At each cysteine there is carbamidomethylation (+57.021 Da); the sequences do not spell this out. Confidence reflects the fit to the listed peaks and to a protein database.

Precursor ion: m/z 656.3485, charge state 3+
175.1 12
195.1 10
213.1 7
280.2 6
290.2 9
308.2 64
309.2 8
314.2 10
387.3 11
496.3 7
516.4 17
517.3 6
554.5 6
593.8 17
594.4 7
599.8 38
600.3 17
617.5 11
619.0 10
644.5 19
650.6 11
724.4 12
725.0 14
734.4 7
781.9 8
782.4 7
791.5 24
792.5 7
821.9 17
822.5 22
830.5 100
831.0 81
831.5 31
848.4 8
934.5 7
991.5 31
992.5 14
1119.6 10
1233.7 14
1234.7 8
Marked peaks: 175.1 y1 +R, 387.3 y3 +LV, 516.4 y4 +E, 644.5 y5 +K, 791.5 y6 +F, 934.5 y7 +E[Methyl], 991.5 y8 +G, 496.3 y8(2+), 1119.6 y9 +Q, 1233.7 y10 +N, 617.5 y10(2+), 724.4 y12(2+) +TL, 830.5 y14(2+) +PD, 599.8 y15(3+) +H, 619.0 y16(3+) +G, 308.2 b3 +LGH, 734.4 b7, 848.4 b8 +N, 290.2 b3-H2O, 280.2 a3, 781.9 y13(2+) or b14-H2O(2+), 650.6 precursor-H2O(3+), 792.5 y6 isotope, 992.5 y8 isotope, 1234.7 y10 isotope
Call: LGHPDTLNQGE[Methyl]FKELVR [90%]
Modifications: methylation on E11 | Theoretical neutral mass: 1966.0272 Da | Precursor error: -1.8 ppm | Matched intensity: 64% | Stretches of unproven order: P4-D5, T6-L7, L15-V16

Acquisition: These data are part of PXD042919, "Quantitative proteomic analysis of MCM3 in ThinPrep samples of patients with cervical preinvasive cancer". Species of origin: Homo sapiens. Recorded for this sample: material: cervical cytology cells (ThinPrep liquid-based sample); method: Orbitrap Fusion, DDA. Protease for the digest: trypsin. Fragment m/z values are accurate only to about 0.5.